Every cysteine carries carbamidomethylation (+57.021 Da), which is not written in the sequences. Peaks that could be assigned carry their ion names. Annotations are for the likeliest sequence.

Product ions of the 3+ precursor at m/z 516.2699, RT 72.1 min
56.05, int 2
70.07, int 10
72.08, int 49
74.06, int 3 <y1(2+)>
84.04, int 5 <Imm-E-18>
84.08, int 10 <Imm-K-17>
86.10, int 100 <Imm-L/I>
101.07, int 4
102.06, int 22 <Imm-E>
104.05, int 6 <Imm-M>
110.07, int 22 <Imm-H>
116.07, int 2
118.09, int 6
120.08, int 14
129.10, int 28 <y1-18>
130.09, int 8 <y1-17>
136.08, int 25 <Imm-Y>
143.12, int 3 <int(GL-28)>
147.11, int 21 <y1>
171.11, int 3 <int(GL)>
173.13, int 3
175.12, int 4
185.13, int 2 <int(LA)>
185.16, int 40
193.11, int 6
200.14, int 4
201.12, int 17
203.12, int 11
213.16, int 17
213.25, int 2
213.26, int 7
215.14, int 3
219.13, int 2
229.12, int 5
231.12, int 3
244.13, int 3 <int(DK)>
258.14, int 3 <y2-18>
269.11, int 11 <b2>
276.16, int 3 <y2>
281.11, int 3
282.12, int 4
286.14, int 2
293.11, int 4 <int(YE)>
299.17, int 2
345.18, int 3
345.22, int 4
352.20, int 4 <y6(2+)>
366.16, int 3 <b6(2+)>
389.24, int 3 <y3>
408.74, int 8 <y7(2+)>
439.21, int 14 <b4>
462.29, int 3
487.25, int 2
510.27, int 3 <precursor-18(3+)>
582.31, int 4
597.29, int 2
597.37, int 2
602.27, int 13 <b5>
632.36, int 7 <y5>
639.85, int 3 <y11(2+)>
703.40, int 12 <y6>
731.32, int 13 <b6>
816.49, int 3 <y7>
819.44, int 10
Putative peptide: HMGLYELADKIEK
Estimated confidence: high
Modifications: none | Calculated mass: 1545.7861 Da | Share of listed intensity explained: 59% | Backbone bonds with an ion: 9 of 12 | Protein's organism: Cryptococcus neoformans | Order taken from the database: H1-M2, G3-L4, D9-K10

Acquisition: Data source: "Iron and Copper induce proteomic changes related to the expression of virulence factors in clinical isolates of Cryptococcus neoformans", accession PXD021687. Source organism: Cryptococcus neoformans VNI. Sample conditions: strain: clinical isolate 2807 (VNI); material: cytoplasmic protein extract of yeast cells; medium: minimal medium. Protease used: trypsin. The instrument in this experiment was Q Exactive HF.